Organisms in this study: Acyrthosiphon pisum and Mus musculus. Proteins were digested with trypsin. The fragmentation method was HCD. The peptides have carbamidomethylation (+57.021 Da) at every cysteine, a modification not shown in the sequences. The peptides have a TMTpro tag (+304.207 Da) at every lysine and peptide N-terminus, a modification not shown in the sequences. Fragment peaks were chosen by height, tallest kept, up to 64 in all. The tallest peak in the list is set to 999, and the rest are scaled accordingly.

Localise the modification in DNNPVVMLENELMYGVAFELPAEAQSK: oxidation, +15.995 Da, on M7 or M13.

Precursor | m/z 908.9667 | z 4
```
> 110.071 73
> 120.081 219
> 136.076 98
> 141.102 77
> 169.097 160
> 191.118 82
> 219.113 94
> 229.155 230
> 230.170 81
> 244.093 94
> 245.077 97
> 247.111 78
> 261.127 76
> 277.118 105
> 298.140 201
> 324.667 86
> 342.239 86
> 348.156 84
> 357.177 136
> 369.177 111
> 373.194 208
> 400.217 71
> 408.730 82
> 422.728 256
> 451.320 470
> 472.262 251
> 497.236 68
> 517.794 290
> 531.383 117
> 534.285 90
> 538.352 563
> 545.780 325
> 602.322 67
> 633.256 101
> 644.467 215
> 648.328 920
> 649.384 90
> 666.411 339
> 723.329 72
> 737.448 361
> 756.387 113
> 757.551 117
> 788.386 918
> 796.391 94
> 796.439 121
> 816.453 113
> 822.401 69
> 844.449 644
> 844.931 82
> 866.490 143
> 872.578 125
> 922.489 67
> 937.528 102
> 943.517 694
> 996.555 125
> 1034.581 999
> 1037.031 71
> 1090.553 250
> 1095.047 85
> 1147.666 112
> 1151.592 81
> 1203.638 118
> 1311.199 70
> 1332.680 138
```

Site: M7. Peptide: DNNPVVM[+15.9949]LENELMYGVAFELPAEAQSK. Ion evidence (b7 at 1090.553, b8 at 1203.638 and b9 at 1332.680) fits M7, not M13.

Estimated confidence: 99%
Interpreted peaks: 1034.581 is y7, 648.328 is b3, 943.517 is b6, 844.449 is b5, 538.352 is y2, 451.320 is y1, 737.448 is y4, 666.411 is y3, 517.794 is y7++, 1090.553 is b7, 120.081 is immonium F, 298.140 is internal-PAE, 169.097 is internal-PA, 866.490 is y5, 1332.680 is b9, 357.177 is internal-LEN, 1203.638 is b8, 816.453 is a5, 1147.666 is y8, 369.177 is internal-PAEA, 277.118 is internal-FE, 937.528 is y6, 136.076 is immonium Y, 244.093 is internal-EN, 219.113 is internal-AF, 534.285 is b2, 649.384 is y3-NH3, 348.156 is internal-AFE, 191.118 is internal-AF-CO, 247.111 is internal-VM[+15.9949], 141.102 is internal-PA-CO, 261.127 is internal-M[+15.9949]L, 497.236 is internal-PAEAQ